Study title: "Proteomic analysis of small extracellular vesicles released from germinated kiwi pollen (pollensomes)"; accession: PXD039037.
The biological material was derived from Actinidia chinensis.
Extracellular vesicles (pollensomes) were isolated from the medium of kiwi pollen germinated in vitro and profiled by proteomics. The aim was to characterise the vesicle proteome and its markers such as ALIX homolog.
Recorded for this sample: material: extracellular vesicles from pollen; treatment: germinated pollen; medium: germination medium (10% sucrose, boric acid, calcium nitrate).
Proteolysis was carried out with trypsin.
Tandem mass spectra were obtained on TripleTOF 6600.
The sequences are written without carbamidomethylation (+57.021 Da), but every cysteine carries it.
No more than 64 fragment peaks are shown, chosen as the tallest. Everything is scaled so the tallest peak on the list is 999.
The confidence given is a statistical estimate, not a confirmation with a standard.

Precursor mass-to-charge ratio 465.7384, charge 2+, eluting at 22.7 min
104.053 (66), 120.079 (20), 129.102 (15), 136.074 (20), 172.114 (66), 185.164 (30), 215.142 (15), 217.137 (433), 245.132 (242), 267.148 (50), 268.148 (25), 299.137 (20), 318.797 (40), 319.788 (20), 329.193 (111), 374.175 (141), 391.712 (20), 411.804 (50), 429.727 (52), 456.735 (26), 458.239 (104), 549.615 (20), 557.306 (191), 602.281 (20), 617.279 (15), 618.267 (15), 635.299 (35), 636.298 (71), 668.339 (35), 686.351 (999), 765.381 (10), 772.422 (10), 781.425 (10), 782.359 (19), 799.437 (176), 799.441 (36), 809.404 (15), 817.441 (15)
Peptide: MIEVEGPR (confidence 99%)
Mods: none
Monoisotopic mass: 929.4641 Da
Matched intensity: 79%
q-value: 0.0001
Order not shown by the fragments: G6-R8
Fragment assignments:
329.193  y3
458.239  y4
557.306  y5
686.351  y6
799.437  y7
245.132  b2
374.175  b3
602.281  b5
668.339  y6-H2O
781.425  y7-H2O
391.712  y7-NH3^2
217.137  a2
456.735  precursor-H2O^2
104.053  immonium M